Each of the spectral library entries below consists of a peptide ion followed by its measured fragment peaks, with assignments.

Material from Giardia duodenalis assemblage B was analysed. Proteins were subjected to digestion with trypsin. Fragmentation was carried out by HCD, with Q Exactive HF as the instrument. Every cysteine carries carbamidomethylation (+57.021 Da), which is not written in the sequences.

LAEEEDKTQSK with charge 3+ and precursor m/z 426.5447
102.056 <16%> "imm E"
110.072 <22%>
129.102 <100%> "y1-H2O"
130.087 <34%> "y1-NH3"
136.075 <9%>
147.113 <50%> "y1"
155.081 <6%>
157.134 <38%> "a2"
173.092 <26%> "y3-NH3^2"
173.129 <13%>
175.119 <19%>
185.129 <19%> "b2"
199.181 <7%>
201.087 <28%> "int. AE"
201.123 <7%>
213.087 <6%>
218.150 <9%>
226.119 <7%>
231.098 <7%> "int. EE-CO"
234.145 <13%> "y2"
241.082 <10%> "int. EE-H2O"
259.093 <6%> "int. EE"
289.188 <9%>
302.339 <10%>
353.691 <6%> "y6^2"
384.236 <11%>
409.202 <7%> "y7-H2O^2"
463.253 <12%> "y4"
473.727 <14%> "y8-H2O^2"
482.733 <10%> "y8^2"
538.248 <31%> "y9-H2O^2"
547.255 <14%> "y9^2"
582.268 <30%>
582.771 <61%> "y10^2"
591.346 <7%> "y5"
628.312 <10%>
706.370 <11%> "y6"
835.415 <11%> "y7"
875.352 <8%>
964.465 <9%> "y8"
Certainty: very strong